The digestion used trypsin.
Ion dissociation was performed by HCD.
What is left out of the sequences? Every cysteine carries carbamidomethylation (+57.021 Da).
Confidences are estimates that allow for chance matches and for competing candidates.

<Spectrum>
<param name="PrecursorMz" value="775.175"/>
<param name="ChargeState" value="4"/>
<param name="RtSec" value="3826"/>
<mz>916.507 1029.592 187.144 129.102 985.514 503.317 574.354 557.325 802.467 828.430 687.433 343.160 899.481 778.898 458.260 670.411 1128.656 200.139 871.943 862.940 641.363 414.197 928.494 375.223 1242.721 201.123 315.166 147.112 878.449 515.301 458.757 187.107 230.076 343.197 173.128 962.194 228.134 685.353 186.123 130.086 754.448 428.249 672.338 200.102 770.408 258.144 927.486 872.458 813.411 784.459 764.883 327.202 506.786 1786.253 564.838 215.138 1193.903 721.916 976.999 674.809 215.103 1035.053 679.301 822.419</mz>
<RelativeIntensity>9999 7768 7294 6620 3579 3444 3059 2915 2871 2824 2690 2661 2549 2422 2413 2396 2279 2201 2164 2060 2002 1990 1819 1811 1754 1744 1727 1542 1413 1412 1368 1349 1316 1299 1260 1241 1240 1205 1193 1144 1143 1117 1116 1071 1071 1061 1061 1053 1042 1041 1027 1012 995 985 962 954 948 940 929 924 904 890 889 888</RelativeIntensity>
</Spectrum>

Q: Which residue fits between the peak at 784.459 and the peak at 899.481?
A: The gap is 115.022, which matches aspartate (D), residue mass 115.027.

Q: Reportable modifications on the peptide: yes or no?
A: No modification to report.

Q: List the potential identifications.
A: TLKDVLNDSENKAQVSLNVLNDLAKVEK, very strong

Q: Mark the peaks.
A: y1-H2O 129.102; y1-NH3 130.086; y1 147.112; internal-SL-CO 173.128; internal-VS 187.107; a2 187.144; internal-AQ 200.102; internal-KA 200.139; internal-SL 201.123; internal-DV 215.103; b2 215.138; internal-LN 228.134; internal-ND 230.076; y2-H2O 258.144; internal-QVS 315.166; b6-NH3²⁺ 327.202; internal-LND 343.160; internal-KDV 343.197; y3 375.223; internal-NDLA 414.197; internal-QVSL 428.249; b4 458.260; y8²⁺ 458.757; y4 503.317; y9-NH3²⁺ 506.786; y9²⁺ 515.301; b5 557.325; y10²⁺ 564.838; y5 574.354; b6 670.411; y6 687.433; y13²⁺ 721.916; b14²⁺ 778.898; b7 784.459; y7 802.467; b15²⁺ 828.430; b16-H2O²⁺ 862.940; b16²⁺ 871.943; b8 899.481; y8 916.507; b17²⁺ 928.494; b18-NH3²⁺ 976.999; b18²⁺ 985.514; y9 1029.592; b19²⁺ 1035.053; y10 1128.656; y11 1242.721

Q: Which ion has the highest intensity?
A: The peak at m/z 916.507 is y8: the last 8 residues (NDLAKVEK), charge 1+.

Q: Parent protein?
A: Utrophin (UTRN, P46939), residues 918 to 945.

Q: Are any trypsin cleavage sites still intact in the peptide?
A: 3; cleavage was missed after K3, K12 and K25.